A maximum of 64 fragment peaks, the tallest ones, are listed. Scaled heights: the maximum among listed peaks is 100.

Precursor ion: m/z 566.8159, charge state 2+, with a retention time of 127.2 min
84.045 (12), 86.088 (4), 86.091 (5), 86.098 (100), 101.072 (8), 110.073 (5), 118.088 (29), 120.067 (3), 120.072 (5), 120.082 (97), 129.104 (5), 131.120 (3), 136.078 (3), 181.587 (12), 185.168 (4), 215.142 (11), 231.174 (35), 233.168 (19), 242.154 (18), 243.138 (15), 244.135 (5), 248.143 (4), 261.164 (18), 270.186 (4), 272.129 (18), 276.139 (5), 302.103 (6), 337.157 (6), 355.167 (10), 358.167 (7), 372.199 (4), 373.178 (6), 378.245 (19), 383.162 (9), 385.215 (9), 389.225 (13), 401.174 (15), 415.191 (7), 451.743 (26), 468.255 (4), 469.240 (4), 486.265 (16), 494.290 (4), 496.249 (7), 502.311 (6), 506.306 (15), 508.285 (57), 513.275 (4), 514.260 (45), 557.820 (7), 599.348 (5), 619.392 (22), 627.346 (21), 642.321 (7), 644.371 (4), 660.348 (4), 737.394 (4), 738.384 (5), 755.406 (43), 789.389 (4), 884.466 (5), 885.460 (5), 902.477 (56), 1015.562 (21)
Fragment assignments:
- 84.045: imm. E-H2O
- 86.098: imm. L/I
- 101.072: imm. Q
- 118.088: y(1)
- 120.082: imm. F
- 215.142: a(2)
- 231.174: y(2)
- 233.168: int FL-CO
- 242.154: int LQ
- 243.138: b(2)
- 248.143: int QF-CO
- 261.164: int FL
- 270.186: int GVL
- 272.129: int DGV
- 276.139: int QF
- 302.103: int EDG
- 358.167: b(3)
- 378.245: y(3)
- 385.215: int DGVL
- 389.225: int LQF
- 401.174: int EDGV
- 415.191: b(4)
- 486.265: a(5)
- 496.249: b(5)-H2O
- 502.311: int LQFL
- 506.306: y(4)
- 514.260: b(5)
- 557.820: p-H2O^2
- 599.348: a(6)
- 619.392: y(5)
- 627.346: b(6)
- 737.394: b(7)-H2O
- 738.384: b(7)-NH3
- 755.406: b(7)
- 884.466: b(8)-H2O
- 902.477: b(8)
- 1015.562: b(9)
Sequences that fit:
- IEDGVLQFLV 0.99
Modifications: none | Formula: C53H85N11O16 | Precursor mass error: -0.3 ppm | Bonds covered: 8 of 9 | Taxon: Homo sapiens | Termini: one end was not made by the enzyme

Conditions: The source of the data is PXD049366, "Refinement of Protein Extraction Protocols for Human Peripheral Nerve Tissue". Derived from Homo sapiens. Sample details: material: sural nerve tissue, fresh frozen; extract: RIPA buffer then 8 M urea, Bullet Blender; dose: 10000 µg tissue. The digesting enzyme was trypsin. Instrument: Orbitrap Eclipse; fragmentation: HCD.